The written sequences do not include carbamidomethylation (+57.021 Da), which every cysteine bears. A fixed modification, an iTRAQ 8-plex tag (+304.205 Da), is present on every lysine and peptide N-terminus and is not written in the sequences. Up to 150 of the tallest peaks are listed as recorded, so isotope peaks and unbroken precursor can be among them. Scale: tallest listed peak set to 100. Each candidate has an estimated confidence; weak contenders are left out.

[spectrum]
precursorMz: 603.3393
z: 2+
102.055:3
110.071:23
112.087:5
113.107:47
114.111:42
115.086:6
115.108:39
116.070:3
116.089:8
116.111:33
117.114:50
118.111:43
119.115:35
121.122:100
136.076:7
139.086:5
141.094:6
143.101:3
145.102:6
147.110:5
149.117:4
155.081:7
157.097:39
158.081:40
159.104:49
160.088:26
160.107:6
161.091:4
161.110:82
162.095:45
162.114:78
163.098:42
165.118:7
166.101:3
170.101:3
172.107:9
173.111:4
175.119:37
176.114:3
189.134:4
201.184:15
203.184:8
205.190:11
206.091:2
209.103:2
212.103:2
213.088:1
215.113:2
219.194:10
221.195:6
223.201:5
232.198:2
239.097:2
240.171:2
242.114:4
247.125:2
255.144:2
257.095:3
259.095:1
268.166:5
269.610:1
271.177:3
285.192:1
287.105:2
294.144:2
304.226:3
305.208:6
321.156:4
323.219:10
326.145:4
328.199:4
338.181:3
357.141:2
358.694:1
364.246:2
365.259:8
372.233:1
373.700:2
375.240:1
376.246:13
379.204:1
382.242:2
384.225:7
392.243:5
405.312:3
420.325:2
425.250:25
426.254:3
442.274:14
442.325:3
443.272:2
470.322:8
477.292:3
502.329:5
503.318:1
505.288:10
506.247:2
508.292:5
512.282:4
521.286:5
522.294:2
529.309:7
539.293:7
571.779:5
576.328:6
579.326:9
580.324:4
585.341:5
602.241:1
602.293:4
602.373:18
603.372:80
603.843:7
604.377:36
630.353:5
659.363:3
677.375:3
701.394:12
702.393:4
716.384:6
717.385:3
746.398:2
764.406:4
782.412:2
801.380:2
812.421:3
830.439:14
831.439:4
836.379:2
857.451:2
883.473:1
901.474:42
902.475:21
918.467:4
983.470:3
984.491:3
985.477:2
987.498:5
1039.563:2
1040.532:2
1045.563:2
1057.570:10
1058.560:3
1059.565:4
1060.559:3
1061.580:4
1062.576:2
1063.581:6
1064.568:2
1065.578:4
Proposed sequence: AEATSPGLR (almost certain)
Theoretical neutral mass: 1204.6719 Da
Precursor error: -6.5 ppm
Cleavages seen: 7 of 8
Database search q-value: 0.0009
Species: Phaeodactylum tricornutum
Measured neutral mass: 1204.664 Da
Order not fixed by the main ion series: P6-G7
Peak assignments: y(1) = 175.119 | y(4) = 442.274 | y(5) = 529.309 | y(6) = 630.353 | y(7) = 701.394 | y(8) = 830.439 | b(1) = 376.246 | b(2) = 505.288 | b(3) = 576.328 | b(4) = 677.375 | b(5) = 764.406 | b(7) = 918.467 | y(2)-NH3 = 271.177 | y(3)-NH3 = 328.199 | y(4)-NH3 = 425.250 | y(5)-NH3 = 512.282 | y(8)-H2O = 812.421 | b(4)-H2O = 659.363 | b(5)-H2O = 746.398 | a(2) = 477.292 | int. SPG = 242.114 | int. PGL = 268.166 | Imm-E = 102.055 | Imm-R-NH3 = 112.087 | reporter = 113.107 | reporter = 114.111 | reporter = 115.108 | reporter = 116.111 | reporter = 117.114 | reporter = 118.111 | reporter = 119.115 | reporter = 121.122 | y(4)-NH3 iso1 = 426.254 | y(7) iso1 = 702.393 | y(8) iso1 = 831.439

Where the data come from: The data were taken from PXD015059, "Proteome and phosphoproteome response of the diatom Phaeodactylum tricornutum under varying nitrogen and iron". The specimen is from Phaeodactylum tricornutum. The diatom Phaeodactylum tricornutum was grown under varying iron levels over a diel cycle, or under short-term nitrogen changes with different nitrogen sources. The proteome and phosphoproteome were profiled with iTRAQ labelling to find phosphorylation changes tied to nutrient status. Conditions of this sample: material: cells. The digestion used trypsin. MS instrument: LTQ Orbitrap Velos.